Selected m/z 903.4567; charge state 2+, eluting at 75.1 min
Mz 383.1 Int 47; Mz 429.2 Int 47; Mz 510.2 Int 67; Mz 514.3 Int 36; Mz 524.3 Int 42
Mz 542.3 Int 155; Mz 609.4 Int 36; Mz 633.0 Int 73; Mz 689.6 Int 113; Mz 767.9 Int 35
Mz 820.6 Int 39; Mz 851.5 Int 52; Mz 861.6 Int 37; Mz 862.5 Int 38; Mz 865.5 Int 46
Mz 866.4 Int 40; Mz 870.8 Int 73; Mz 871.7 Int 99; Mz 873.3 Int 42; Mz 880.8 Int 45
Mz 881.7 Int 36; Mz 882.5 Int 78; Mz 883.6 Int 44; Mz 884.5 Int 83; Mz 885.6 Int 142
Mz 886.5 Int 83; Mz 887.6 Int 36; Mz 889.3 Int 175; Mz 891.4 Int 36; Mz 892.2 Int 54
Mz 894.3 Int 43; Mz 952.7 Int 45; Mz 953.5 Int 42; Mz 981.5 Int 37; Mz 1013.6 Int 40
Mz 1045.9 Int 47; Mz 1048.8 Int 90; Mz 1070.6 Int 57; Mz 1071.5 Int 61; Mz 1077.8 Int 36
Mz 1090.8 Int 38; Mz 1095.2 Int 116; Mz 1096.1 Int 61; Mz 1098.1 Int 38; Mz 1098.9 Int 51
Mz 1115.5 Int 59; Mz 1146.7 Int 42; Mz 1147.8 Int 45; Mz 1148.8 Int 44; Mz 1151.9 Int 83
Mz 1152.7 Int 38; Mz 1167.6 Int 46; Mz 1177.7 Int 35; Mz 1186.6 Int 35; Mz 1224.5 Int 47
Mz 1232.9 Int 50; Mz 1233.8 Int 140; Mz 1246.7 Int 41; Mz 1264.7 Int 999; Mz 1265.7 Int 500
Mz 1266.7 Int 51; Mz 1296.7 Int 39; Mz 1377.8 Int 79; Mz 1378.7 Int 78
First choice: EADILPSQTELVMFGR
Confidence in the match: 90%
Calculated monoisotopic mass: 1804.9029 Da; Precursor error: -2.3 ppm; Explained intensity: 45%; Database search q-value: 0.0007; From protein: TrkA-N domain-containing protein (SAMN02745229_03373, A0A1M6CPB6); Protein positions: 232-247; Species: Butyrivibrio fibrisolvens; Observed mass: 1804.899 Da; Residues whose order the peaks leave open: E1-I4, S7-T9, E10-L11, M13-R16
Fragment matches:
m/z 1264.7: y11
m/z 1265.7: y11 isotope
m/z 542.3: b5
m/z 689.6: y12^2
m/z 1377.8: y12
m/z 1378.7: y12 isotope
m/z 510.2: y4
m/z 851.5: y7
m/z 429.2: b4
m/z 1167.6: y10
m/z 524.3: b5-18
m/z 1246.7: y11-18
m/z 1296.7: b12
m/z 609.4: y5
m/z 514.3: a5

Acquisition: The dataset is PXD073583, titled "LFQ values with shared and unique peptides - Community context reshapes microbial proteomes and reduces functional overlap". Sample conditions: medium: YCFA medium. Proteins were proteolysed with trypsin. Peptides were fragmented with CID. Expect fragment mass errors of up to 0.5 m/z.